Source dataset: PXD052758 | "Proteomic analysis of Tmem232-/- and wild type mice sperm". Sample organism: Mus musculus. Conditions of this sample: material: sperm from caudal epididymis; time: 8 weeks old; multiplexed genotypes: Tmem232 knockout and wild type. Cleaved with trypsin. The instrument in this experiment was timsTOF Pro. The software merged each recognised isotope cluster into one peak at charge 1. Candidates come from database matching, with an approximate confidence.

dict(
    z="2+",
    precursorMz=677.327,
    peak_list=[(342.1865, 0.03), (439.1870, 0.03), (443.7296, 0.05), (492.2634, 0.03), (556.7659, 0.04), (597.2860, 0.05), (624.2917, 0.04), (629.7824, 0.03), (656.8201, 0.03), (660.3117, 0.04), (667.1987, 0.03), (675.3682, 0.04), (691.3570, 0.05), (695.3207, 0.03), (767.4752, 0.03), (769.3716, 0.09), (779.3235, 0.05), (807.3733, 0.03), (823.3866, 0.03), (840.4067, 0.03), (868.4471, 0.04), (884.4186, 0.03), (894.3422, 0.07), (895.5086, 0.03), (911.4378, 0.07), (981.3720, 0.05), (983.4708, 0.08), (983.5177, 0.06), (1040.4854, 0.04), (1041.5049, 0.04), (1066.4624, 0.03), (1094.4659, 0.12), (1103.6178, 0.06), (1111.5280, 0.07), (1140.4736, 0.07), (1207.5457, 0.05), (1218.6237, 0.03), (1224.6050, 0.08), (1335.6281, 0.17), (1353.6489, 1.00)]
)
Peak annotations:
m/z 624.29: b6-H2O
m/z 695.32: y6-NH3
m/z 779.32: b7
m/z 823.39: y7-NH3
m/z 840.41: y7
m/z 894.34: b8
m/z 911.44: y8
m/z 981.37: b9
m/z 1040.49: y9
m/z 1066.46: a10
m/z 1094.47: b10
m/z 1111.53: y10
m/z 1207.55: b11
m/z 1224.61: y11
m/z 1353.65: precursor
Peptide: ELAEAQDDSILK, carrying a sodium ion in place of a proton (+21.982 Da) at an undetermined site
Estimated probability: 0.90
Protein: ATP synthase F(0) complex subunit e, mitochondrial (Atp5me, Q06185) | Position in protein: 60-71 | Species: Mus musculus | Precursor neutral mass: 1352.639 Da